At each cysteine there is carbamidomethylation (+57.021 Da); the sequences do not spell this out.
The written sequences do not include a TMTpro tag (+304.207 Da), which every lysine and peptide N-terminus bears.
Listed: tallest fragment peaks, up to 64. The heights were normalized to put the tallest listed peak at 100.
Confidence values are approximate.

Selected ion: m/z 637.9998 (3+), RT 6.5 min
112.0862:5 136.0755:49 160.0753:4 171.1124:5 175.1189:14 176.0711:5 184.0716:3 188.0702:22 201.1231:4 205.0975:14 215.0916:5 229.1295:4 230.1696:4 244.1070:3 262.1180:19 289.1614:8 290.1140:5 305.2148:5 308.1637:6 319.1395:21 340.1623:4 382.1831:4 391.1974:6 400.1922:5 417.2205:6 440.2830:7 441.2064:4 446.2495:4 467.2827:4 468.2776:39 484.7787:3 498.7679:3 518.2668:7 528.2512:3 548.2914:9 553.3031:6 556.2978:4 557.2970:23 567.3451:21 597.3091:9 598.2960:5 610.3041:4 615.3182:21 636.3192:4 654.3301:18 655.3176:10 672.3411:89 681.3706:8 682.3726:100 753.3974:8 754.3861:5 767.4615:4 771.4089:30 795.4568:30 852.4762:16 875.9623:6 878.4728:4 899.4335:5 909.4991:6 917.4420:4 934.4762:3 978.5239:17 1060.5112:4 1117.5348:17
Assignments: {"175.1189": "y1 +R", "289.1614": "y2 +N", "417.2205": "y3 +Q", "518.2668": "y4 +T", "615.3182": "y5 +P", "308.1637": "y5^2", "672.3411": "y6 +G", "771.4089": "y7 +V", "934.4762": "y8 +Y", "1060.5112": "y10 +GS(-18.01)", "1117.5348": "y11 +G", "468.2776": "b1 +Y", "567.3451": "b2 +V", "682.3726": "b3 +D", "795.4568": "b4 +L", "852.4762": "b5 +G", "909.4991": "b6 +G", "978.5239": "b7 +S(-18.01)", "400.1922": "y3-17", "597.3091": "y5-18", "598.2960": "y5-17", "654.3301": "y6-18", "655.3176": "y6-17", "753.3974": "y7-18", "754.3861": "y7-17", "917.4420": "y8-17", "440.2830": "a1", "767.4615": "a4", "171.1124": "int. LG", "184.0716": "int. GGS(-18.01)", "290.1140": "int. GS(-18.01)Y", "441.2064": "int. PTQN", "112.0862": "immonium R-17", "136.0755": "immonium Y", "305.2148": "whole tag"}
Best candidate: YVDLGGS(-18.01)YVGPTQNR
Match confidence: probable
Modified residues: dehydration on S7; Elemental formula: C79[13C]7H131N21[15N]2O26; Monoisotopic mass: 1910.9811 Da; Error: -1.9 ppm; Bond coverage: 14 of 14; From protein: Amine oxidase [flavin-containing] B (MAOB, P27338); Organism: Homo sapiens; Neutral mass: 1910.978 Da

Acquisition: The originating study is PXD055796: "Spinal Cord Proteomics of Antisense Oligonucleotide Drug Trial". The material is from Homo sapiens. Sample details: run type: fraction series; material: spinal cord tissue; extract: high-pH reversed-phase peptide fraction; fraction: 86. The protein sample was treated with trypsin for digestion. Which instrument and fragmentation? Orbitrap Astral and HCD.